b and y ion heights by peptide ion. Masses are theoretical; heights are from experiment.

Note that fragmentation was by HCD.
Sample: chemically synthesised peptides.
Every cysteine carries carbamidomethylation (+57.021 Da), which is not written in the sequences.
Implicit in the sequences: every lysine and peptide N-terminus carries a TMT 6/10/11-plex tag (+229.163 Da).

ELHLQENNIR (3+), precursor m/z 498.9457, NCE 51
- 773.390(2%) (y6)
- 645.331(3%) (y5)
- 609.356(7%) (b3)
- 516.289(4%) (y4)
- 472.297(43%) (b2)
- 402.246(2%) (y3)
- 359.213(100%) (b1)
- 305.182(4%) (b3^2)
- 288.203(4%) (y2)
- 175.119(16%) (y1)

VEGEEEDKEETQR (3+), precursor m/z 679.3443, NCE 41
- 1707.787(5%) (y12)
- 1578.745(5%) (y11)
- 1392.680(3%) (y9)
- 1263.638(3%) (y8)
- 1134.595(4%) (y7)
- 1019.568(8%) (y6)
- 1017.457(59%) (b7)
- 931.457(35%) (b12^2)
- 902.430(20%) (b6)
- 867.428(9%) (b11^2)
- 854.397(34%) (y12^2)
- 816.904(35%) (b10^2)
- 789.876(33%) (y11^2)
- 773.388(35%) (b5)
- 761.365(5%) (y10^2)
- 752.383(39%) (b9^2)
- 696.844(14%) (y9^2)
- 687.861(28%) (b8^2)
- 662.310(15%) (y5)
- 644.345(51%) (b4)
- 632.323(18%) (y8^2)
- 567.801(18%) (y7^2)
- 533.268(39%) (y4)
- 515.303(22%) (b3)
- 510.288(100%) (y6^2)
- 458.281(49%) (b2)
- 404.225(49%) (y3)
- 329.239(57%) (b1)
- 303.178(15%) (y2)
- 175.119(90%) (y1)

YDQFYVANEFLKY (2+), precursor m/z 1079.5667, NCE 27
- 1650.873(14%) (y11)
- 1375.746(12%) (y9)
- 1212.683(22%) (y8)
- 1113.614(30%) (y7)
- 1045.519(39%) (b6)
- 1042.577(24%) (y6)
- 989.030(70%) (b12^2)
- 946.451(21%) (b5)
- 928.534(13%) (y5)
- 799.492(10%) (y4)
- 783.387(28%) (b4)
- 652.423(18%) (y3)
- 636.319(24%) (b3)
- 539.339(29%) (y2)
- 508.260(100%) (b2)
- 393.234(23%) (b1)